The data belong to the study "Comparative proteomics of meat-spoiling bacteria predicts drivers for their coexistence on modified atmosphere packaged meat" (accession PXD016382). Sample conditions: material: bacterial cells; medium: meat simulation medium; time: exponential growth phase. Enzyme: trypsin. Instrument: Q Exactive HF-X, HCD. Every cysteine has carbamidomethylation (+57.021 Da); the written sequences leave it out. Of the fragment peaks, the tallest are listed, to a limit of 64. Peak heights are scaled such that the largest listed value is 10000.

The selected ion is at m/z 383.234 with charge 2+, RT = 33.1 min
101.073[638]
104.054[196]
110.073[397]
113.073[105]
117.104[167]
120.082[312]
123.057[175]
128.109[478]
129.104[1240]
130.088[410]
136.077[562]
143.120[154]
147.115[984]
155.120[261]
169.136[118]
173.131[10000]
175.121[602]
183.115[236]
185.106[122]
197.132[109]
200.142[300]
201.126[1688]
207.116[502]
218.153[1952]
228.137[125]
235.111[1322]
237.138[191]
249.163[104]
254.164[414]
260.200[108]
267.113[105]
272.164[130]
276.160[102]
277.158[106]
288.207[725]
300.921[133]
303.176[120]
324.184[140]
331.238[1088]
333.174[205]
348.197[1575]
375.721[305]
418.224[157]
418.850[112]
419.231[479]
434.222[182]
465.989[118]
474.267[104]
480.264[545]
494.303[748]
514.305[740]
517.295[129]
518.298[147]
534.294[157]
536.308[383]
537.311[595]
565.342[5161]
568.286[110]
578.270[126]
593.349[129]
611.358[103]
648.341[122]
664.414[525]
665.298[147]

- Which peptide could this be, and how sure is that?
  1. TVAYLAK (confidence 99%)

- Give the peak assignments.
  - 129.104: y1-H2O
- 130.088: y1-NH3
- 136.077: immonium Y
- 147.115: y1
- 173.131: a2
- 183.115: b2-H2O
- 200.142: y2-H2O
- 201.126: b2
- 207.116: internal AY-CO
- 218.153: y2
- 235.111: internal AY
- 249.163: internal YL-CO
- 272.164: b3
- 277.158: internal YL
- 331.238: y3
- 348.197: internal AYL
- 419.231: internal AYLA
- 494.303: y4
- 565.342: y5
- 664.414: y6

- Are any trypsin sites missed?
  None.